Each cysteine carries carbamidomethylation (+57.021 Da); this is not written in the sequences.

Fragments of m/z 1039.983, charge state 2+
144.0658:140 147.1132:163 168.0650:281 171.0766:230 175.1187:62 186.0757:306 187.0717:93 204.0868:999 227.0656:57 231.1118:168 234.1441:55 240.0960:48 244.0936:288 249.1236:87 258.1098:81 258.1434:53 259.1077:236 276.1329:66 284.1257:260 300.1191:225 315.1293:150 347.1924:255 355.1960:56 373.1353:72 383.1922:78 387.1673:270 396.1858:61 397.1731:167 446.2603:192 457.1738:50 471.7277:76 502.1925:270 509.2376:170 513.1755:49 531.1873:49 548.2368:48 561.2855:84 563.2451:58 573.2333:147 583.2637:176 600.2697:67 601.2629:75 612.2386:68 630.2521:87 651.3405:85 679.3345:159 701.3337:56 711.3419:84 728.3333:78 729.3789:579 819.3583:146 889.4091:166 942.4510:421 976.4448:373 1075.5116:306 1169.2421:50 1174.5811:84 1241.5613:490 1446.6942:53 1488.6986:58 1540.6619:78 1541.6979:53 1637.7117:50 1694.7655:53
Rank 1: EFQDAGEQVVSCPADVAEK
Confidence: secure
PTMs: only the fixed ones; Calculated mass: 2077.9262 Da; Bonds covered: 10 of 18; Protein match: 3-hydroxyisobutyrate dehydrogenase (HIBADH, A0ABI7XB76); Protein positions: 77-95; Organism: Felis catus; Neutral mass: 2077.951 Da; Order not shown by the fragments: E1-A5, G6-Q8, P13-A14, A17-E18
Assigned peaks: 147.1132 [y1] | 240.0960 [int(AGE-H2O)] | 244.0936 [int(DAG)] | 249.1236 [a2] | 258.1098 [int(AGE)] | 258.1434 [y2-H2O] | 259.1077 [b2-H2O] | 284.1257 [int(PAD)] | 315.1293 [int(QDA)] | 347.1924 [y3] | 373.1353 [int(DAGE)] | 383.1922 [int(PADV)] | 387.1673 [b3-H2O] | 446.2603 [y4] | 502.1925 [b4-H2O] | 561.2855 [y5] | 573.2333 [b5-H2O] | 630.2521 [b6-H2O] | 729.3789 [y7] | 889.4091 [y8] | 976.4448 [y9] | 1075.5116 [y10] | 1174.5811 [y11] | 1488.6986 [y14]

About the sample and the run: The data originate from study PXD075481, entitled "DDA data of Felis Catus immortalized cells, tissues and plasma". Sample origin: Felis catus. Protease: trypsin. Run on Q Exactive HF, fragmented with HCD.